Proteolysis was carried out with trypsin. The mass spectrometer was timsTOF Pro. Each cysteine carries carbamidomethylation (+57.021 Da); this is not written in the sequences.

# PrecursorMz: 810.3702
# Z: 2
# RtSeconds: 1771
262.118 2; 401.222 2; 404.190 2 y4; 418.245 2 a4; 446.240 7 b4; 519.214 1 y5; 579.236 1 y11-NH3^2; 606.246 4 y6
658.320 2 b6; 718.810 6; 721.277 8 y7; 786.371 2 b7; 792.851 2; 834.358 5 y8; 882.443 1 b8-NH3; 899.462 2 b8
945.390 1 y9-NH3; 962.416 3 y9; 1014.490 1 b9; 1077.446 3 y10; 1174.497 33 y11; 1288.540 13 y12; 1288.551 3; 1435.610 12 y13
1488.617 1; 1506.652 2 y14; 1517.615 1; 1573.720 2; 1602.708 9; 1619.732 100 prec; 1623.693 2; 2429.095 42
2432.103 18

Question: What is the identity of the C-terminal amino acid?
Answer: That is arginine (R).

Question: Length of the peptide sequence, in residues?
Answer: It has 15 residues.

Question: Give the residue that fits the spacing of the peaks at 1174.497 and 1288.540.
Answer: The gap is 114.043, which matches asparagine (N), residue mass 114.043.

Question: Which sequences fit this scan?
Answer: LAFNPDQLDSDGDGR
How sure: 0.95
Not ruled out: none close

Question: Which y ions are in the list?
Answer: y4, y5, y6, y7, y8, y9, y10, y11, y12, y13 and y14.